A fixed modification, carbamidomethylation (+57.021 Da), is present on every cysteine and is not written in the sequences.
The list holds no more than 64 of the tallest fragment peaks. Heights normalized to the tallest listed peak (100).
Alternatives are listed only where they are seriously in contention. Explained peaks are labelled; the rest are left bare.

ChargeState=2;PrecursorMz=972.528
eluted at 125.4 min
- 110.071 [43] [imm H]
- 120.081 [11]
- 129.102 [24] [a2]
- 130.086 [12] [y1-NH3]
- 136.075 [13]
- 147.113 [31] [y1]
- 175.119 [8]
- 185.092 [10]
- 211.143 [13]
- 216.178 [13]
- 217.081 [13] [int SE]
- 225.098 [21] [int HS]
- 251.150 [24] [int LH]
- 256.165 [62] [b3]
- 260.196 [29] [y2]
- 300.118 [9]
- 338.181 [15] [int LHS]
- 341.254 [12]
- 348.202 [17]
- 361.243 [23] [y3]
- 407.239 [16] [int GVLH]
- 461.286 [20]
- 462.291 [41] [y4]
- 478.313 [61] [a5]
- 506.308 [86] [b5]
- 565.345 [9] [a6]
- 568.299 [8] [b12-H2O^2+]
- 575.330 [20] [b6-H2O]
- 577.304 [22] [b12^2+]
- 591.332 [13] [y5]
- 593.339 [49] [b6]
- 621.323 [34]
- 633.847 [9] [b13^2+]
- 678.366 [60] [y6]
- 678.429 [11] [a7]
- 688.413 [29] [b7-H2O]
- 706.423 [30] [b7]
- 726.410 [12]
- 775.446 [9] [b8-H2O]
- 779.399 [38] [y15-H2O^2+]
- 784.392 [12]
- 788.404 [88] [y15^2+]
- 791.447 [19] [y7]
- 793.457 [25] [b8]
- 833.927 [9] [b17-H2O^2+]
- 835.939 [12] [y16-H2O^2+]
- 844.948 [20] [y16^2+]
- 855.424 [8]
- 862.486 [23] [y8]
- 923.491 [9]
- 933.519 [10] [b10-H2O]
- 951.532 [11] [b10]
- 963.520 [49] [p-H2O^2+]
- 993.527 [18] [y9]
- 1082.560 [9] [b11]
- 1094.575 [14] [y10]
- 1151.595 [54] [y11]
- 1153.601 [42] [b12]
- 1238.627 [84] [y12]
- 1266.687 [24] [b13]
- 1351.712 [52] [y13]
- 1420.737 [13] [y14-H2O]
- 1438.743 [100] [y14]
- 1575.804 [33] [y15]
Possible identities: {"VGVLHSLSGTMAISETTLK": 0.99}
Mods: none
Theoretical neutral mass: 1943.0398 Da
Intensity explained: 88%
Bonds covered: 16 of 18
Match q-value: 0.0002
Measured neutral mass: 1943.041 Da
Order not shown by the fragments: V1-V3

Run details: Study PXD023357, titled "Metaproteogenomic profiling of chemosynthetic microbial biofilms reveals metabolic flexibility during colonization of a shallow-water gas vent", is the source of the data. Experimental condition: organism: microbial mat metagenome (Epsilon- and Gammaproteobacteria); material: filamentous microbial biofilm; setting: shallow-water marine gas vent, about 3 m depth; extract: total protein, Laemmli buffer and urea, in-gel trypsin digest; method: label-free nanoLC-MS/MS, C18, Q Exactive HF, data-dependent acquisition. The protein sample was treated with trypsin for digestion.